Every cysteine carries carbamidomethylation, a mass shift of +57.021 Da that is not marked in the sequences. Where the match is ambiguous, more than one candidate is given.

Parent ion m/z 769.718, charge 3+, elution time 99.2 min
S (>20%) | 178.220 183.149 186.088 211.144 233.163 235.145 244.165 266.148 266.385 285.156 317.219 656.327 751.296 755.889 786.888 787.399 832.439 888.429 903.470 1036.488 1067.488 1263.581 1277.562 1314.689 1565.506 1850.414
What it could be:
1. QGVYVTSPLVNNFTMHSDLGK - 90%
PTMs: none; Monoisotopic mass: 2306.1365 Da; Explained intensity: 23%; Neutral mass: 2306.132 Da; Stretches of unproven order: Q1-G2, Y4-V10, N11-F13, T14-D18, L19-K21
Fragment annotation:
m/z 317.22: y_3+
m/z 888.43: y_8+
m/z 1263.58: y_11+
m/z 186.09: b_2+
m/z 285.16: b_3+

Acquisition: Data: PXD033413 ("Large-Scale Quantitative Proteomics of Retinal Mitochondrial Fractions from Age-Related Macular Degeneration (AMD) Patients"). The biological source of the sample is Homo sapiens. Recorded for this sample: material: retinal pigment epithelium, organelle-enriched fraction; clinical group: no AMD (Minnesota Grading System stage 1). The peptides come from proteins digested with trypsin. Analysis was carried out on Orbitrap Fusion Lumos.